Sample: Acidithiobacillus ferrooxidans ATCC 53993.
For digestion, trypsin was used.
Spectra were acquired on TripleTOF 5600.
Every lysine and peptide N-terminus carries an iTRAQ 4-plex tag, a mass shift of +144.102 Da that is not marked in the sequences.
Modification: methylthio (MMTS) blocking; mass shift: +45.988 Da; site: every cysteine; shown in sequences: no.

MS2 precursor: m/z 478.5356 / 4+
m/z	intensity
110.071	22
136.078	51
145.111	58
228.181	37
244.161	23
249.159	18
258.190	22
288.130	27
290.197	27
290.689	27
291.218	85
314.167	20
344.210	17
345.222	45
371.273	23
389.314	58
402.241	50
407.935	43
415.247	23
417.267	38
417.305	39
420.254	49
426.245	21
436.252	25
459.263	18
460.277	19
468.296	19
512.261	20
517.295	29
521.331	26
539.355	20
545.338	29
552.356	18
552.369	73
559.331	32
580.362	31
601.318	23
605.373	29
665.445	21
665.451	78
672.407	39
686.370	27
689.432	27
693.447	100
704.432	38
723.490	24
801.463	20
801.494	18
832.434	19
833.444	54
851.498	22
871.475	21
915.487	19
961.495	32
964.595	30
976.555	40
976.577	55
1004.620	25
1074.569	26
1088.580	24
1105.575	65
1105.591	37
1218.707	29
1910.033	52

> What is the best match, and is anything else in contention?
KYLIESAELREK - high

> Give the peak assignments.
- 136.078: imm Y
- 290.689: b(2)²⁺
- 291.218: y(1)
- 314.167: internal-AEL
- 345.222: y(4)²⁺
- 389.314: a(1)
- 402.241: y(2)-H2O
- 417.305: b(1)
- 420.254: y(2)
- 436.252: y(6)-H2O²⁺
- 468.296: b(5)²⁺
- 552.369: a(2)
- 559.331: y(3)-NH3
- 580.362: b(2)
- 601.318: y(9)-NH3²⁺
- 665.451: a(3)
- 672.407: y(4)-NH3
- 689.432: y(4)
- 693.447: b(3)
- 801.463: y(5)-NH3
- 976.555: y(7)
- 1004.620: b(6)-H2O
- 1088.580: y(8)-NH3
- 1105.591: y(8)

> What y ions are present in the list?
y1, y2, y4, y7 and y8.